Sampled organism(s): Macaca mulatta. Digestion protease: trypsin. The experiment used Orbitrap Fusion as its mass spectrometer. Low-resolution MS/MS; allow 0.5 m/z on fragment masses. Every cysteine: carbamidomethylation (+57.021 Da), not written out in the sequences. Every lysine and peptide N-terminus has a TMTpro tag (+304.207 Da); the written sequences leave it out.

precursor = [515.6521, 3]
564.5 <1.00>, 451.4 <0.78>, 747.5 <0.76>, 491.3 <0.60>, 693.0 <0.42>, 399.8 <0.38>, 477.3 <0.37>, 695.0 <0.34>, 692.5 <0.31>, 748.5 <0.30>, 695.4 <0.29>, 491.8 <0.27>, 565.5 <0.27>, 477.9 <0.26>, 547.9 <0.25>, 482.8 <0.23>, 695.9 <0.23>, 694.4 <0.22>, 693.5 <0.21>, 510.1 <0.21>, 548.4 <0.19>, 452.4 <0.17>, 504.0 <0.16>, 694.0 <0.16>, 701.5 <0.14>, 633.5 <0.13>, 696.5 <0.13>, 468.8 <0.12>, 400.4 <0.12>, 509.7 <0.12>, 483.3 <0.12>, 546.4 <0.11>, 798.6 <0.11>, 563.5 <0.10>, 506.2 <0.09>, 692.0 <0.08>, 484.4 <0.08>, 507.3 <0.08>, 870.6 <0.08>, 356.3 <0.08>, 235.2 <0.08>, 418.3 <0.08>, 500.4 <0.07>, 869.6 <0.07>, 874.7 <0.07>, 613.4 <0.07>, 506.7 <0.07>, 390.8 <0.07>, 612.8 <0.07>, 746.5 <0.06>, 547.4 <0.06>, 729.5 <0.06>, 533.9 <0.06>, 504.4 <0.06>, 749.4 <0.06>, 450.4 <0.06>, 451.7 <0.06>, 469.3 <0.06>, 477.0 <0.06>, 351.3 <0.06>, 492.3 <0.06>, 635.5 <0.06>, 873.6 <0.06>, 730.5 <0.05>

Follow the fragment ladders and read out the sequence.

Taking the precursor at m/z 515.6521 with its charge of 3+, we get a neutral mass of 1543.934 Da.

Start at 19.018 (water plus a proton) and follow the y series from the C-terminus:
y1 451.4: +432.4 = K(+304.21)
y2 564.5: +113.1 = L/I
y3 701.5: +137.0 = H
y4 798.6: +97.1 = P
From the last y ion to the intact peptide (MH+): 746.3 = an open gap

In the b series, reading runs from the N-terminus and begins at a proton (1.007):
b1 418.3: +417.3 = L/I with the terminal +304.21
b2 546.4: +128.1 = Q
b3 633.5: +87.1 = S
b4 747.5: +114.0 = N

Matched to LQSNPHLK, 1543.933 Da calc. Caveat: nothing in these steps tells L from I.

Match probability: 99%
Peaks accounted for:
y1	451.4
y2	564.5
y3	701.5
y4	798.6
y4++	399.8
y6++	500.4
b1	418.3
b2	546.4
b3	633.5
b4	747.5
b6++	491.3
b7++	547.9
b4-H2O	729.5
y2 isotope	565.5
b4 isotope	748.5